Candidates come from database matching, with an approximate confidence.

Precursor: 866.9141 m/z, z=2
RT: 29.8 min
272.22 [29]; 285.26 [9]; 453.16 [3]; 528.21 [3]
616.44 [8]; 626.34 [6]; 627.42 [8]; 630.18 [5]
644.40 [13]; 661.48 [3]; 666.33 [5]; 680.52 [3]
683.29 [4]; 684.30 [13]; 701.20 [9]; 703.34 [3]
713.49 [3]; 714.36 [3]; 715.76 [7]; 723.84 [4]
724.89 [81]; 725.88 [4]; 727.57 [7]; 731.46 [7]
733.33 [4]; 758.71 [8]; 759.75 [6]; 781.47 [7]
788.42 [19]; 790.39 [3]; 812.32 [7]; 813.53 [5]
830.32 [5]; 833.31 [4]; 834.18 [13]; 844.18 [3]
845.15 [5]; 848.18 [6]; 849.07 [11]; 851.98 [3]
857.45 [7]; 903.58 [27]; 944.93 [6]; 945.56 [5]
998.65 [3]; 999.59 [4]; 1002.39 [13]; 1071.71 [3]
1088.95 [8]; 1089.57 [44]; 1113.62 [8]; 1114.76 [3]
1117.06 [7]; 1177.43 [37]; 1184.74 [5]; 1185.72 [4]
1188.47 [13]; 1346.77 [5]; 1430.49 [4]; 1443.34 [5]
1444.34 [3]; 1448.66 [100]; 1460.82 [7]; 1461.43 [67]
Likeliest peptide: NGLPYVSVDGDQTDPR (0.99)
Chemical formula: C73H113N21O28; Theoretical neutral mass: 1731.8064 Da; Share of listed intensity explained: 63%; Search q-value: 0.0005; Residues whose order the peaks leave open: N1-G2, P4-Y5, S7-V8, G10-T13, P15-R16
Annotated peaks:
272.22 [29] = y2; 285.26 [9] = b3; 453.16 [3] = ?; 528.21 [3] = b5-NH3
616.44 [8] = y5 or a6; 626.34 [6] = b6-H2O; 627.42 [8] = b6-NH3; 630.18 [5] = ?
644.40 [13] = b6; 661.48 [3] = ?; 666.33 [5] = ?; 680.52 [3] = ?
683.29 [4] = ?; 684.30 [13] = ?; 701.20 [9] = ?; 703.34 [3] = a7
713.49 [3] = ?; 714.36 [3] = ?; 715.76 [7] = ?; 723.84 [4] = ?
724.89 [81] = y13²⁺; 725.88 [4] = ?; 727.57 [7] = ?; 731.46 [7] = ?
733.33 [4] = ?; 758.71 [8] = ?; 759.75 [6] = ?; 781.47 [7] = y14²⁺
788.42 [19] = y7; 790.39 [3] = ?; 812.32 [7] = ?; 813.53 [5] = ?
830.32 [5] = b8; 833.31 [4] = ?; 834.18 [13] = ?; 844.18 [3] = ?
845.15 [5] = ?; 848.18 [6] = ?; 849.07 [11] = ?; 851.98 [3] = ?
857.45 [7] = ?; 903.58 [27] = y8; 944.93 [6] = ?; 945.56 [5] = b9
998.65 [3] = ?; 999.59 [4] = ?; 1002.39 [13] = y9 or b10; 1071.71 [3] = ?
1088.95 [8] = ?; 1089.57 [44] = y10; 1113.62 [8] = ?; 1114.76 [3] = ?
1117.06 [7] = ?; 1177.43 [37] = ?; 1184.74 [5] = ?; 1185.72 [4] = ?
1188.47 [13] = y11; 1346.77 [5] = b13; 1430.49 [4] = ?; 1443.34 [5] = ?
1444.34 [3] = ?; 1448.66 [100] = y13; 1460.82 [7] = ?; 1461.43 [67] = b14

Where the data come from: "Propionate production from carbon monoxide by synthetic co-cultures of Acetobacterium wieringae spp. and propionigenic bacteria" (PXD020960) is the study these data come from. Species in the dataset: Acetobacterium wieringae and Anaerotignum neopropionicum DSM 3847. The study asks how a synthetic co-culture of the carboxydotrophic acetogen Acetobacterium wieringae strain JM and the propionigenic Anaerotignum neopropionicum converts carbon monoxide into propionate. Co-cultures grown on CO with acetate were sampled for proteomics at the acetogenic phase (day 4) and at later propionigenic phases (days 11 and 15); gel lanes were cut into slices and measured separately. Conditions of this sample: strain: Acetobacterium wieringae strain JM + Anaerotignum neopropionicum DSM 3847; material: cell pellet; treatment: carbon monoxide with 20 mM acetate; medium: basal medium with 1 mM formate, 0.1 g/L yeast extract, 20 mM acetate, CO/N2/CO2 (50:30:20) headspace; time: day 15; extract: SDS lysate, in-gel trypsin digest; fraction: gel slice 3. Digested with trypsin. Recorded with CID fragmentation (instrument: LTQ Orbitrap). Fragment m/z values are accurate only to about 0.5.